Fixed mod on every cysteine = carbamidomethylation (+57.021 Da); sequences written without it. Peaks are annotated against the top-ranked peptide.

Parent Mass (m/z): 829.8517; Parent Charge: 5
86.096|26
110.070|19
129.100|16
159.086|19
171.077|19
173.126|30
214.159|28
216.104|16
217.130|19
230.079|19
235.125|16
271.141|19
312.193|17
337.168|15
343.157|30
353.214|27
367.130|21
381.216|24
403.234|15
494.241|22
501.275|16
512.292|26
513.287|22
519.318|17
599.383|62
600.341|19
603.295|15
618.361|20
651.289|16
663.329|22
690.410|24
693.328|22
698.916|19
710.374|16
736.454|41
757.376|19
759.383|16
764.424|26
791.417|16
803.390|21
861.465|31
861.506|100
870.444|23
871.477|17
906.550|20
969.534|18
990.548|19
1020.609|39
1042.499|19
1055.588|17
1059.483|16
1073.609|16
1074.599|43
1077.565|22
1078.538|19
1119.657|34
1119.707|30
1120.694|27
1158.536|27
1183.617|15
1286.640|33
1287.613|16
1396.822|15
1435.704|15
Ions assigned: 599.383 [y(5)], 736.454 [y(6)], 906.550 [y(8)], 1020.609 [y(9)], 1119.657 [y(10)], 969.534 [y(18)++], 512.292 [b(5)], 381.216 [b(4)-NH3], 214.159 [a(2)], 271.141 [internal-GVN], 312.193 [internal-PLT], 86.096 [imm. L/I], 110.070 [imm. H]
Plausible peptides:
1. QLGVNPSTTGTQELKPGLEGSLGVGDTLYLVNGLHPLTLR	60%
Precursor neutral mass: 4144.222 Da

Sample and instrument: Taxon: Homo sapiens. The sample: material: induced pluripotent stem cells; strain: 32R1-P32. The peptides result from digestion with trypsin. Measured on TripleTOF 5600.